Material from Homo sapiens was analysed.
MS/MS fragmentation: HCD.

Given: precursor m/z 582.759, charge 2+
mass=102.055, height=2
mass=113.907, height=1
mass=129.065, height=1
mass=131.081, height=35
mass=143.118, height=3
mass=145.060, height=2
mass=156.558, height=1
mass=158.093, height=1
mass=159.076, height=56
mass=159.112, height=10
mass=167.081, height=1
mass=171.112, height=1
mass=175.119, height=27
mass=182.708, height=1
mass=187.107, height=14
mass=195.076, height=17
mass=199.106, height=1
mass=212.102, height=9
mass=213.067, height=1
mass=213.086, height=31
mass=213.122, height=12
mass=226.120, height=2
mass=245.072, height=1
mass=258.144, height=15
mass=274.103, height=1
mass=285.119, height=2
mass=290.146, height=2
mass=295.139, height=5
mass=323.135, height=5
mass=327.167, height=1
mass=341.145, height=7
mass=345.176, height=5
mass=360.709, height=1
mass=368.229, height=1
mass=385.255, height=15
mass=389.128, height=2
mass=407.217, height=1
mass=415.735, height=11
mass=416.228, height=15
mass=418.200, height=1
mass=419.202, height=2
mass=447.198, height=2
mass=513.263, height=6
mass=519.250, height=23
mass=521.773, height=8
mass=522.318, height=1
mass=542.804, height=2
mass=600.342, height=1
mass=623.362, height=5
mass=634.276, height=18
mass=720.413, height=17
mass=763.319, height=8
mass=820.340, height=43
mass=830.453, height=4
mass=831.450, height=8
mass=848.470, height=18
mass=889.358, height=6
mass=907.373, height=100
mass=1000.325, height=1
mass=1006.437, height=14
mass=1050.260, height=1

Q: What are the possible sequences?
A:
1. SAVSGEDTQDR - near certain, 99%

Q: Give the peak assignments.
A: {"y(8)+": 907.373, "b(2)+": 159.076, "y(7)+": 820.340, "a(2)+": 131.081, "y(1)+": 175.119, "y(4)+": 519.250, "y(5)+": 634.276, "b(3)+": 258.144, "internal-VS": 187.107, "y(9)+": 1006.437, "internal-VS-CO": 159.112, "y(6)+": 763.319, "y(8)-H2O+": 889.358, "b(4)+": 345.176, "internal-AV-CO": 143.118, "imm(E)": 102.055, "y(2)+": 290.146, "internal-SGED": 389.128, "internal-SG": 145.060, "y(1)-NH3+": 158.093, "internal-SGE": 274.103, "y(3)+": 418.200, "b(4)-H2O+": 327.167, "internal-AV": 171.112}

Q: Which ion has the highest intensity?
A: That's y(8)+ at m/z 907.373, in other words the last 8 residues (SGEDTQDR), charge 1+.